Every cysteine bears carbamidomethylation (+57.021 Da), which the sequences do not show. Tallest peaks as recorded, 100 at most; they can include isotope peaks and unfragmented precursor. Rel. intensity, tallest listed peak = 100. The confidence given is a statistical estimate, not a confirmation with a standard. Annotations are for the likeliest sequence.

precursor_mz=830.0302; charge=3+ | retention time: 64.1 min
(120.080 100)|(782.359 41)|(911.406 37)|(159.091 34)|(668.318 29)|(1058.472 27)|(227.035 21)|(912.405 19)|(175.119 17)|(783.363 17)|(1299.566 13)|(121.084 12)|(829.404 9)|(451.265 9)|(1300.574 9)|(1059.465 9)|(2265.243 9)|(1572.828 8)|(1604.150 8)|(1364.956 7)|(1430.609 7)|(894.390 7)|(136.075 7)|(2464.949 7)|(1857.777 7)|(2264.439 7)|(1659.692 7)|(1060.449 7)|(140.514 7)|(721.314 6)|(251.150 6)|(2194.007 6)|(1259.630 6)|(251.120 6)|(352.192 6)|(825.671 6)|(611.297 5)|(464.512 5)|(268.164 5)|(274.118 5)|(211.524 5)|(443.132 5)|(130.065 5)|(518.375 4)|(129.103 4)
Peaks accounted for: 175.12 -> y1 +R | 451.27 -> y3 +YL | 611.30 -> y4 +C | 668.32 -> y5 +G | 782.36 -> y6 +N | 911.41 -> y7 +E | 1058.47 -> y8 +F | 1659.69 -> y14 | 1299.57 -> b12 | 1430.61 -> b13 +M | 894.39 -> y7-NH3 | 274.12 -> b3-H2O | 251.15 -> int. LH | 120.08 -> imm F | 136.08 -> imm Y | 159.09 -> imm W | 121.08 -> imm F 13C | 783.36 -> y6 13C | 912.41 -> y7 13C | 1300.57 -> b12 13C
Plausible peptides: {"GSFWTLHPDSGNMFENGCYLR": "90%"}
Modified residues: only the fixed ones
Elemental formula: C110H154N30O33S2
Theoretical neutral mass: 2487.0736 Da
Precursor error: -1.9 ppm
Matched intensity: 70%
Bond coverage: 9 of 20
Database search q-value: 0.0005
Organism: Homo sapiens
Residues whose order the peaks leave open: G1-H7, P8-N12, Y19-L20

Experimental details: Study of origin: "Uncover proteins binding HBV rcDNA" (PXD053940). Sampled organism(s): Homo sapiens. The sample: strain: HepG2-NTCP-K7; material: cell extract; time: 5 min; extract: streptavidin bead pull-down, urea elution. The digest was prepared with trypsin. For these measurements the instrument was Orbitrap Exploris 480 and fragmentation was done by HCD.